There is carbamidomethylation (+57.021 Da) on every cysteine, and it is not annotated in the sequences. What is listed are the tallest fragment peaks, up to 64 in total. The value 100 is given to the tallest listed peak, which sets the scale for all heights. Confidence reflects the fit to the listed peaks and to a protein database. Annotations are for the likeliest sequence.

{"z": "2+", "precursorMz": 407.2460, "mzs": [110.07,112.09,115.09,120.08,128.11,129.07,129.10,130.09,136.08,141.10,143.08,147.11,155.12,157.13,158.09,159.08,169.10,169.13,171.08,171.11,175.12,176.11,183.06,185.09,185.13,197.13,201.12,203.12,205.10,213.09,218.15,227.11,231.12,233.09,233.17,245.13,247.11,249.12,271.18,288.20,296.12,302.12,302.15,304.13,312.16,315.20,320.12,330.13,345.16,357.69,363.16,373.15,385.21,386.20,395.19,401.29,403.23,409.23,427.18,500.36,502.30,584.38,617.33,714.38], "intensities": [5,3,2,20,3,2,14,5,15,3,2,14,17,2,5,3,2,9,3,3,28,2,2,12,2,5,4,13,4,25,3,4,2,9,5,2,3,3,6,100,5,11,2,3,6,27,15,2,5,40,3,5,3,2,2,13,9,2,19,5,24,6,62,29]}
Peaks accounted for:
| m/z | ion |
|---|---|
| 175.12 | y_1 |
| 288.20 | y_2 |
| 401.29 | y_3 |
| 500.36 | y_4 |
| 315.20 | y_5++ |
| 185.09 | b_2 |
| 158.09 | y_1-NH3 |
| 271.18 | y_2-NH3 |
| 296.12 | b_3-H2O |
| 395.19 | b_4-H2O |
| 112.09 | Imm-R-NH3 |
Top hit: AP(+15.99)EVLLR - doubtful / AP(+15.99)EVILR - doubtful
These differ only by I and L, which have the same mass.
Precursor neutral mass: 812.477 Da

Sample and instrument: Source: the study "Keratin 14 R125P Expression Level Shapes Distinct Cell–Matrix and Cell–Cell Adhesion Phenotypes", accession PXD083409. The sample derives from Homo sapiens. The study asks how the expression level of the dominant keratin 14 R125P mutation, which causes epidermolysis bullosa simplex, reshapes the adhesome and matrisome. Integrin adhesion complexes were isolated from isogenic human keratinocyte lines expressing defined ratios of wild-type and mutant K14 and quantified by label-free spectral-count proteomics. Recorded for this sample: material: integrin adhesion complexes from keratinocytes; time: 72 h culture; extract: DTBP-crosslinked integrin adhesion complex isolation, in-gel trypsin digestion. Digestion enzyme: trypsin. Analysis was carried out on Q Exactive HF.